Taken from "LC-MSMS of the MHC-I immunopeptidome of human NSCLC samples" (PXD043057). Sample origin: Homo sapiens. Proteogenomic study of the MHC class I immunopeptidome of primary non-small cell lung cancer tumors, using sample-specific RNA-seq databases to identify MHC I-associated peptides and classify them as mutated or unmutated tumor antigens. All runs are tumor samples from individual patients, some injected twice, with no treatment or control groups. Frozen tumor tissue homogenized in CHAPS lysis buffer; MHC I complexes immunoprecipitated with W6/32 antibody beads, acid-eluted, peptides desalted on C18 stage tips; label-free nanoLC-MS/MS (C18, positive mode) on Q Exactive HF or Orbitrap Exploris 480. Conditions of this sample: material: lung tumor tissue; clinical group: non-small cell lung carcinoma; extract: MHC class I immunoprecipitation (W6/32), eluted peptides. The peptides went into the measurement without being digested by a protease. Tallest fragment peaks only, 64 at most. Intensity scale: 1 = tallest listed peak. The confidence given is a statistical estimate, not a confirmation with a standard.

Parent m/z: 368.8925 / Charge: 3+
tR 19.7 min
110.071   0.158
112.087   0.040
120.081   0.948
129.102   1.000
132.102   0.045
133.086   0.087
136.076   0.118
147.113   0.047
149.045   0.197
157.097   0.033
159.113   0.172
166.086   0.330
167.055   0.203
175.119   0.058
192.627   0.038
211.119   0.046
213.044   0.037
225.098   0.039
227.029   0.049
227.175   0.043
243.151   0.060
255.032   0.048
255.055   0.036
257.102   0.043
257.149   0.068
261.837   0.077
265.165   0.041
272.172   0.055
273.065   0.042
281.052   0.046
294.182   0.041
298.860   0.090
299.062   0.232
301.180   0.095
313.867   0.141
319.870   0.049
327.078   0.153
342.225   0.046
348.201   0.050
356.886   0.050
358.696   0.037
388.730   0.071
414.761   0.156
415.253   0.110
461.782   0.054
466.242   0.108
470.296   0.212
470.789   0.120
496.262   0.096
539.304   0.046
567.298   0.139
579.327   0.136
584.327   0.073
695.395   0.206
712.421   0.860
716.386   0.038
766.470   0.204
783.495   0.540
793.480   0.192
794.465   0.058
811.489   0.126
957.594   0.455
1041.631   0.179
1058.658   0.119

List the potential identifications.
- ARREAKVKF (99%)

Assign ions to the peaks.
166.086 = y1, 294.182 = y2, 192.627 = b3^2, 257.149 = b4^2, 584.327 = b5, 712.421 = b6, 811.489 = b7, 470.296 = b8^2, 211.119 = b2-NH3, 496.262 = b4-NH3, 567.298 = b5-NH3, 695.395 = b6-NH3, 348.201 = b6-NH3^2, 793.480 = b7-H2O, 794.465 = b7-NH3, 461.782 = b8-NH3^2, 783.495 = a7, 112.087 = imm(R-NH3), 120.081 = imm(F)

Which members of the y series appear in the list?
y1 and y2.

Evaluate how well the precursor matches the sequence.
The calculated m/z is 368.8927, so the error is -0.6 ppm.

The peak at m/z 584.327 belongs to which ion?
That's b5 at m/z 584.327, in other words the first 5 residues (ARREA), charge 1+.